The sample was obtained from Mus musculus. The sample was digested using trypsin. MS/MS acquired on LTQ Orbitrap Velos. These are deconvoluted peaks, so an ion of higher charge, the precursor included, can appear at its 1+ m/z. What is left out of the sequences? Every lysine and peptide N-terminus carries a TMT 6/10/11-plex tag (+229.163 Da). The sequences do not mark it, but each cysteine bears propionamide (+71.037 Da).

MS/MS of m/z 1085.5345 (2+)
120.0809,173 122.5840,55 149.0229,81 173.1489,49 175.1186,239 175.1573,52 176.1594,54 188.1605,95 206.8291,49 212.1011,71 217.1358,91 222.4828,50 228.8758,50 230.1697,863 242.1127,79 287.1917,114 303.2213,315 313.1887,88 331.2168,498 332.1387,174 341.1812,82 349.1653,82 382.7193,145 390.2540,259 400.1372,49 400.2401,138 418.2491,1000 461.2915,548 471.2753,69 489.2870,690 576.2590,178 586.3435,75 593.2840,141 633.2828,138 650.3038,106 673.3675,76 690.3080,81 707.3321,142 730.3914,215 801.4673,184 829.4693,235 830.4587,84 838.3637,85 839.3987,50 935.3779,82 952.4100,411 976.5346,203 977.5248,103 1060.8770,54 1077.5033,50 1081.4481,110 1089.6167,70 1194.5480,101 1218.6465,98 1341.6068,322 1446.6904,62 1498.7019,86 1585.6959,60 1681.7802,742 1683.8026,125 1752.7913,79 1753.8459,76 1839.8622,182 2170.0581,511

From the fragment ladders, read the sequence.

Precursor at m/z 1085.5345 and 2+, hence neutral mass 2169.054 Da.

y series, C-terminal end first, starting from the mass of water plus a proton (19.018):
y1 175.1186: +156.1008 = R
y2 349.1653: +174.0467 = C(+71.04)
y4 593.2840: +244.1187 = a mass that would fit F + P, or L/I + M
y5 650.3038: +57.0198 = G
y6 707.3321: +57.0283 = G
y7 838.3637: +131.0316 = M
y8 952.4100: +114.0463 = N
y9 1081.4481: +129.0381 = E
y10 1194.5480: +113.0999 = L/I
y11 1341.6068: +147.0588 = F
y? 1681.7802: +340.1734 = a stretch of undetermined residues
y? 1839.8622: +158.0820 = a mass that would fit A + S, or G + T
From the final y ion to the whole peptide (MH+): 330.20 = T with the terminal +229.16

From the N-terminus, the b series, with one proton (1.007) as its origin:
b1 331.2168: +330.2095 = T with the terminal +229.16
b2 418.2491: +87.0323 = S
b3 489.2870: +71.0379 = A
b4 586.3435: +97.0565 = P
b5 673.3675: +87.0240 = S
b6 730.3914: +57.0239 = G
b7 829.4693: +99.0779 = V
b8 976.5346: +147.0653 = F
b9 1089.6167: +113.0821 = L/I
b10 1218.6465: +129.0298 = E

These singly charged ions give only part of the sequence: TSAPSGVFLENMGG(244.1187 Da)CR. L stands for leucine or isoleucine, which have the same mass.

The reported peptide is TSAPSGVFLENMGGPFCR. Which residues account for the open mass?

The gap of 244.1187 is PF, calculated 244.121.
The peptide's calculated mass is 2169.055 Da.

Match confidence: 99%
Assigned peaks:
b2	418.2491
tag ion	230.1697
y15	1681.7802
b3	489.2870
a3	461.2915
p	2170.0581
b1	331.2168
y8	952.4100
y11	1341.6068
a1	303.2213
a2	390.2540
y1	175.1186
b7	829.4693
b6	730.3914
b8	976.5346
a7	801.4673
y17	1839.8622
y4-NH3	576.2590
y2-NH3	332.1387
imm F	120.0809
y6	707.3321
y4	593.2840
b2-H2O	400.2401
y5-NH3	633.2828
y9	1081.4481
y5	650.3038
y10	1194.5480
b10	1218.6465
y7	838.3637
y2	349.1653
internal PSGV	341.1812
y8-NH3	935.3779
y6-NH3	690.3080
y16	1752.7913
internal PSG	242.1127
b5	673.3675
b4	586.3435
internal GGP	212.1011
b9	1089.6167
b3-H2O	471.2753
b12-NH3	1446.6904